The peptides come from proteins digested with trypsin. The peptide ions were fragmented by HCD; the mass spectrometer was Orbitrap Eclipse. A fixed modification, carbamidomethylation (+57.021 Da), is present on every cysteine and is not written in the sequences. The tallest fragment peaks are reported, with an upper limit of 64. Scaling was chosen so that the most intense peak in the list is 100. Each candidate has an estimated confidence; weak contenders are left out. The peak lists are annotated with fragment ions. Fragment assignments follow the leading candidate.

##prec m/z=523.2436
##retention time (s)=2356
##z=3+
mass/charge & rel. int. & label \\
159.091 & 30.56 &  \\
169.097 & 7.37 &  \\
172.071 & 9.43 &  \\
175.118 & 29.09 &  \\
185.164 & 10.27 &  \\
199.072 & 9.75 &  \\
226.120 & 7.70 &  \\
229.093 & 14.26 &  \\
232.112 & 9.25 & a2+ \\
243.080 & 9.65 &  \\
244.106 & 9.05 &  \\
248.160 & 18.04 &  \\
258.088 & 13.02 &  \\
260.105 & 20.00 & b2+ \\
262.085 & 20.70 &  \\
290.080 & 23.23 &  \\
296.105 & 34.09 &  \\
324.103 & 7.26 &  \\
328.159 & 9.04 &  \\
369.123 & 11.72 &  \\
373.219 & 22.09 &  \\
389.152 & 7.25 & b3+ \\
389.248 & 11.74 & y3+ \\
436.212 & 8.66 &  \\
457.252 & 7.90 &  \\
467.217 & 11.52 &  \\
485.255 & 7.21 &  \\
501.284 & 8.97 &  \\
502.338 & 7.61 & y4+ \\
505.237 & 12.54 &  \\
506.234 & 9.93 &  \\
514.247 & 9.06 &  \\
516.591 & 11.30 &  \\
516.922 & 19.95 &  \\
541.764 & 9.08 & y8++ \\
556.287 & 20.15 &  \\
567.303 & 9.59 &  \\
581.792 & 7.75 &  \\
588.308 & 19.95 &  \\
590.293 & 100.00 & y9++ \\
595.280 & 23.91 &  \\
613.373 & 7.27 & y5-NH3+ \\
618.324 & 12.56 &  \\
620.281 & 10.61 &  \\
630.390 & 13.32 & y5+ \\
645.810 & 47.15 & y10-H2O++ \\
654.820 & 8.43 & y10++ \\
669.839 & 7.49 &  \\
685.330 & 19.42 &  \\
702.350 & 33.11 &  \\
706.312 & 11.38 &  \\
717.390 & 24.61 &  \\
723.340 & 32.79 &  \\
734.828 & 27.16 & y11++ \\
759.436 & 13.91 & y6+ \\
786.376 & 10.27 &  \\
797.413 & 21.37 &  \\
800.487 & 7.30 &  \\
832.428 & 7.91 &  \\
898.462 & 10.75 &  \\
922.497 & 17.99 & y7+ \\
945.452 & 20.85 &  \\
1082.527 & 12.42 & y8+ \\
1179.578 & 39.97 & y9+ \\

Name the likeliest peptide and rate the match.
VCEPCYEQLNKK
Estimated probability: 99%
Not ruled out: n/a

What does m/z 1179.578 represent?
You are looking at y9+ at m/z 1179.578, which corresponds to the last 9 residues (PCYEQLNKK), charge 1+.